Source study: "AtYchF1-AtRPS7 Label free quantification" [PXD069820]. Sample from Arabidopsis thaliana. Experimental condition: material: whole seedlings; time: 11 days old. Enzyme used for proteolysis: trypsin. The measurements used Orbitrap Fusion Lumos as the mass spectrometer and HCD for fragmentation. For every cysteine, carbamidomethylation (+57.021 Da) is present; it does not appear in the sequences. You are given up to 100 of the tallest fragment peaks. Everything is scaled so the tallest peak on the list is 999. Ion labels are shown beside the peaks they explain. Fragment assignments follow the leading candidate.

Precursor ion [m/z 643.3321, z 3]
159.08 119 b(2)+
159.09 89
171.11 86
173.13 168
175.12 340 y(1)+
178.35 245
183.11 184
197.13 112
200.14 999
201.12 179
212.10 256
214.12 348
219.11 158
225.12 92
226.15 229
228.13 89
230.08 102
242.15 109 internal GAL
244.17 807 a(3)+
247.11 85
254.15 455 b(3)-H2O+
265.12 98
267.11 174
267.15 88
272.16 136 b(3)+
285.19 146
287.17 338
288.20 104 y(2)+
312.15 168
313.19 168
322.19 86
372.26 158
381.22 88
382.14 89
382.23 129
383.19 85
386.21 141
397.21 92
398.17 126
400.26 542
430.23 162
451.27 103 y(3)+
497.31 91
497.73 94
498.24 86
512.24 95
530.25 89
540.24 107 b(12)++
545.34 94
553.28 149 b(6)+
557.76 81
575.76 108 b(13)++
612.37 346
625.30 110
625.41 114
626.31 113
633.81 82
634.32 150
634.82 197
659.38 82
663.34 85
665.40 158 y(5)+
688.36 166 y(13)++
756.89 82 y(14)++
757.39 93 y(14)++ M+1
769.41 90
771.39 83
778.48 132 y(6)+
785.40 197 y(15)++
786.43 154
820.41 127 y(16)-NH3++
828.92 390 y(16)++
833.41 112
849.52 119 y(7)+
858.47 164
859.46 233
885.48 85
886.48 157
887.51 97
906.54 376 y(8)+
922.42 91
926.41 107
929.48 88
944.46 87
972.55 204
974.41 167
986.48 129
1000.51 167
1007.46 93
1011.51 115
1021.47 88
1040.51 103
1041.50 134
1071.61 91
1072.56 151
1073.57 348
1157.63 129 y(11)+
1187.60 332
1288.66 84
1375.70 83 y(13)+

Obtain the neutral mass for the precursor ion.
1926.974 Da, found by subtracting 1.00728 from the m/z and multiplying the difference by 3.

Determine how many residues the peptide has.
The peptide has 19 residues.

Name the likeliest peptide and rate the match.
{"ASISGHSMGGHGALTIYLR": "99%"}
Another precursor seems to contribute: AAAVLANEGGLAVK, 2+, precursor 642.37. Ions: 214.12 [b(3)+]; 313.19 [b(4)+]; 497.31 [b(6)+]; 858.47 [y(9)+]